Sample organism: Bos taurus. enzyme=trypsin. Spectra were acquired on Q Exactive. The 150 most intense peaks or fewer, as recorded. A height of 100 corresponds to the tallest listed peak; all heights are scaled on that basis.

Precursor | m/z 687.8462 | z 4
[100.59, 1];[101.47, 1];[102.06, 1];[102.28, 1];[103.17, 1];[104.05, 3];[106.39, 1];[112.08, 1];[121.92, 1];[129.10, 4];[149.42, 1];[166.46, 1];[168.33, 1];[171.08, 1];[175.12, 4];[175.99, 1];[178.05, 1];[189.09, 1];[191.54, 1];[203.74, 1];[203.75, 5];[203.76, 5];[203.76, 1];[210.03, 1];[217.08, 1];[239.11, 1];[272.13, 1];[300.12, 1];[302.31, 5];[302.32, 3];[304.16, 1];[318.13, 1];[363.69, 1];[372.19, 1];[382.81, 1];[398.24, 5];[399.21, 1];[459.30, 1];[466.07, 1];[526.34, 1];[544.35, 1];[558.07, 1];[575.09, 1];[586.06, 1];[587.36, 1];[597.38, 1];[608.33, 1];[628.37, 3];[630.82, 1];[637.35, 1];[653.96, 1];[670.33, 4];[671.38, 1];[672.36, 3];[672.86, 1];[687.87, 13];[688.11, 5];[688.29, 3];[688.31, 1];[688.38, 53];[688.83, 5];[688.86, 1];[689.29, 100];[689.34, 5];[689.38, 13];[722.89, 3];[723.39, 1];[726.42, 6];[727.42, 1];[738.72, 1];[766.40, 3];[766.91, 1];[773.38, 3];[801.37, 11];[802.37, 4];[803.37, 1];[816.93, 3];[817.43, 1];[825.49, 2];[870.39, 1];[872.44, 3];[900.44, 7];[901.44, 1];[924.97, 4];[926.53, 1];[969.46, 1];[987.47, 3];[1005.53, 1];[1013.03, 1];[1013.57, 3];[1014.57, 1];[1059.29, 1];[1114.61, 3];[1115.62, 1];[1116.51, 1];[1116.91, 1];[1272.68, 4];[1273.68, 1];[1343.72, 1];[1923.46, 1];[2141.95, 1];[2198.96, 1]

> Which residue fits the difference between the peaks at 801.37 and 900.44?
Observed difference: 99.07. Matching residue: valine (V). Residue mass: 99.07.

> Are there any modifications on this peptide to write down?
No, there is none to report.

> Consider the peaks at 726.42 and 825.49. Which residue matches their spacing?
The interval measures 99.07 and matches valine (V), residue mass 99.07.

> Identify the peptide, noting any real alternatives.
1) NQRPSSMVSETSTAGTTSTVEAKPGPK [99%]

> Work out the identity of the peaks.
Imm-E 102.06
Imm-M 104.05
y1-H2O 129.10
int(TS-H2O) 171.08
int(TS) 189.09
int(SE) 217.08
int(PSS) 272.13
int(SET-H2O) 300.12
int(SET) 318.13
y4 398.24
b3 399.21
y5 526.34
y6 597.38
y12^2+ 608.33
b6 670.33
y14^2+ 672.36
y14^2+ isotope 672.86
y15^2+ 722.89
y15^2+ isotope 723.39
y7 726.42
y7 isotope 727.42
y16^2+ 766.40
y16^2+ isotope 766.91
a7 773.38
b7 801.37
b7 isotope 802.37
y17^2+ 816.93
y17^2+ isotope 817.43
y8 825.49
y18-H2O^2+ 872.44
b8 900.44
b8 isotope 901.44
y19^2+ 924.97
y9 926.53
b9-H2O 969.46
b9 987.47
y10 1013.57
y10 isotope 1014.57
y11 1114.61
y11 isotope 1115.62
b10 1116.51
y13 1272.68
y13 isotope 1273.68
y14 1343.72

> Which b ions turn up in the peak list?
b3, b6, b7, b8, b9 and b10.

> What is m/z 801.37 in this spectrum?
Assignment for m/z 801.37: b7, i.e. the first 7 residues (NQRPSSM), charge 1+.

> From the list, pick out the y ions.
y4, y5, y6, y7, y8, y9, y10, y11, y12, y13, y14, y15, y16, y17 and y19.